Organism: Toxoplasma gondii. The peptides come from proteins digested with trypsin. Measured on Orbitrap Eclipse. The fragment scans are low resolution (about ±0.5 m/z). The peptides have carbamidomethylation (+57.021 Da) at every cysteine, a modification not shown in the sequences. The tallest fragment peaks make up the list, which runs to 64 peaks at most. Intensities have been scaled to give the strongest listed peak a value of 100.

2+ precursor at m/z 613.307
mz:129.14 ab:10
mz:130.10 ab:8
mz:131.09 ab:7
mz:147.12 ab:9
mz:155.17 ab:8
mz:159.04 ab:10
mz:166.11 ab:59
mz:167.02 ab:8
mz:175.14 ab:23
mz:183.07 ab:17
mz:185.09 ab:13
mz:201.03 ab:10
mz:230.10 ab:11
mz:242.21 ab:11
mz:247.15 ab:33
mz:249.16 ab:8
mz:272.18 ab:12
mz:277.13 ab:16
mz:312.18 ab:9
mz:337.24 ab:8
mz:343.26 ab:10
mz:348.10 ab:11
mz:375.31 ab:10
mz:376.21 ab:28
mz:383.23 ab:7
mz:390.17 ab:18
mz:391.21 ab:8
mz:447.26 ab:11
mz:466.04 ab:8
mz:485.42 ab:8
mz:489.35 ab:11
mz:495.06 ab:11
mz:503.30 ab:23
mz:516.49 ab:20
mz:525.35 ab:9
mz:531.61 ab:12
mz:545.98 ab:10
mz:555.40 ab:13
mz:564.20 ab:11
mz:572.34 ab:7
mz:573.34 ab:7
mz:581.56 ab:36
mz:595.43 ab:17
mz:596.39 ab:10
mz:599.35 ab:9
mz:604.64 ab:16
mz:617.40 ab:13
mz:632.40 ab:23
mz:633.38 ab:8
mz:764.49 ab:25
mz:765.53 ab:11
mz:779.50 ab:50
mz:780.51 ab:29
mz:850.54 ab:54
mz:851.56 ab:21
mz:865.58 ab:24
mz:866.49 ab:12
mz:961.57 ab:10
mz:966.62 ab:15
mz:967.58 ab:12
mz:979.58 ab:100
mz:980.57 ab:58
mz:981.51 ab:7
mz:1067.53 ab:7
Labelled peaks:
147.12: y(1) +K
390.17: y(3) +NE
489.35: y(4) +V
617.40: y(5) +Q
764.49: y(6) +F
865.58: y(7) +T
966.62: y(8) +T
1067.53: y(9) +T
159.04: b(2) +GT
129.14: y(1)-H2O
242.21: b(3)-H2O
343.26: b(4)-H2O
604.64: precursor-H2O++
765.53: y(6) iso1
866.49: y(7) iso1
Top hit: GTTTTFQVNEK
Estimated confidence: 90%
Next best: n/a
Cleavages seen: 8 of 10 | Neutral mass: 1224.599 Da